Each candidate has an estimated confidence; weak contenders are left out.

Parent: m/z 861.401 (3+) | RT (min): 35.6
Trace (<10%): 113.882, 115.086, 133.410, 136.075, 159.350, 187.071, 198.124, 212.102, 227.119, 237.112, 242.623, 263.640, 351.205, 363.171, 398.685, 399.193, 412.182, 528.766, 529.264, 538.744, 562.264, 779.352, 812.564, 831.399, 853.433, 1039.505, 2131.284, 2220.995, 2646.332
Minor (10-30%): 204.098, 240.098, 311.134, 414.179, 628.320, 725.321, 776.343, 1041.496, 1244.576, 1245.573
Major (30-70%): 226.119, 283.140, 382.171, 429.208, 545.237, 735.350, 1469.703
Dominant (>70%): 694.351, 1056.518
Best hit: QQAAYYAQTSPQGMPQHPPAPQGQ as its M+1 isotope
Probability correct: 0.90
Modified residues: none
Monoisotopic mass: 2580.1816 Da
Organism: Homo sapiens
Measured neutral mass: 2581.181 Da (M+1 peak)
Residues the ladder does not order: Q1-A4, A7-S10, P11-Q12, G13-M14, P15-Q16, P21-Q22, G23-Q24
Explained peaks:
136.075 imm Y
187.071 y(2)-NH3+
198.124 internal-PQ-CO
204.098 y(2)+
226.119 internal-PQ
240.098 b(2)-NH3+
283.140 internal-PQG
311.134 b(3)-NH3+
382.171 b(4)-NH3+
399.193 b(4)+
412.182 y(4)-NH3+
414.179 internal-PQGM
429.208 y(4)+
528.766 y(10)++
529.264 y(10)++ iso1
545.237 b(5)-NH3+
562.264 b(5)+
628.320 internal-PQHPPA
694.351 y(7)+
725.321 b(6)+
735.350 y(14)++
831.399 y(8)+
1039.505 y(10)-NH3+
1041.496 b(19)++
1056.518 y(10)+
1244.576 y(12)+
1245.573 y(12)+ iso1
1469.703 y(14)+

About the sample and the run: The sample under study is from Homo sapiens. The spectra were recorded with HCD fragmentation.